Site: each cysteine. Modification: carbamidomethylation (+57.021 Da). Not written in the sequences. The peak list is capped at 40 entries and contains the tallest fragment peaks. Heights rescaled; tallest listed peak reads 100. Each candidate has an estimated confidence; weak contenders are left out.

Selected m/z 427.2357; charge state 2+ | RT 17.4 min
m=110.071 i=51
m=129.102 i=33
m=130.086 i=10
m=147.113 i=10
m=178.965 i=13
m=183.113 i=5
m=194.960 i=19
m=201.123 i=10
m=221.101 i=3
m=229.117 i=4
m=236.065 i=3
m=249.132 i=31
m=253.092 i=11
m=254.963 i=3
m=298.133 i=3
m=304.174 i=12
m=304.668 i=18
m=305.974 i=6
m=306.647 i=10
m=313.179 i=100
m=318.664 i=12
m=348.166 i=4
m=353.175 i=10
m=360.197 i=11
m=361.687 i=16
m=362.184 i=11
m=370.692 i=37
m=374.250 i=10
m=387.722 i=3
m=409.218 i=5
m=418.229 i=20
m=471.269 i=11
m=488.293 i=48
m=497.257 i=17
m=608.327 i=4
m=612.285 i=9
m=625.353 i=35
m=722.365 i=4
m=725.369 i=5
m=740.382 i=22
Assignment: LDHNRAK [0.99]
Formula: C35H60N14O11 | Monoisotopic mass: 852.4566 Da | Share of listed intensity explained: 72% | Source protein: Malate dehydrogenase, cytoplasmic (MDH1, P40925) | Protein's organism: Homo sapiens
Peak identities:
m=110.071 i=51 "imm(H)"
m=129.102 i=33 "y1-H2O"
m=130.086 i=10 "y1-NH3"
m=147.113 i=10 "y1"
m=178.965 i=13 "unassigned"
m=183.113 i=5 "unassigned"
m=194.960 i=19 "unassigned"
m=201.123 i=10 "a2"
m=221.101 i=3 "unassigned"
m=229.117 i=4 "b2"
m=236.065 i=3 "unassigned"
m=249.132 i=31 "unassigned"
m=253.092 i=11 "internal DH"
m=254.963 i=3 "unassigned"
m=298.133 i=3 "unassigned"
m=304.174 i=12 "unassigned"
m=304.668 i=18 "y5-NH3++"
m=305.974 i=6 "unassigned"
m=306.647 i=10 "unassigned"
m=313.179 i=100 "y5++"
m=318.664 i=12 "b5++"
m=348.166 i=4 "b3-H2O"
m=353.175 i=10 "unassigned"
m=360.197 i=11 "unassigned"
m=361.687 i=16 "y6-H2O++"
m=362.184 i=11 "unassigned"
m=370.692 i=37 "y6++"
m=374.250 i=10 "y3"
m=387.722 i=3 "unassigned"
m=409.218 i=5 "unassigned"
m=418.229 i=20 "prec-H2O++"
m=471.269 i=11 "y4-NH3"
m=488.293 i=48 "y4"
m=497.257 i=17 "unassigned"
m=608.327 i=4 "y5-NH3"
m=612.285 i=9 "unassigned"
m=625.353 i=35 "y5"
m=722.365 i=4 "y6-H2O"
m=725.369 i=5 "unassigned"
m=740.382 i=22 "y6"

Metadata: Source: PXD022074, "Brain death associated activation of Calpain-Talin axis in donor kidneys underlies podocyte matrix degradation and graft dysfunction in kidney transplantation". This one is from Homo sapiens. Recorded for this sample: run type: fraction series; material: kidney cortex biopsy, pooled; fraction: gel slice 16. The protein sample was treated with trypsin for digestion. Which instrument? Q Exactive HF.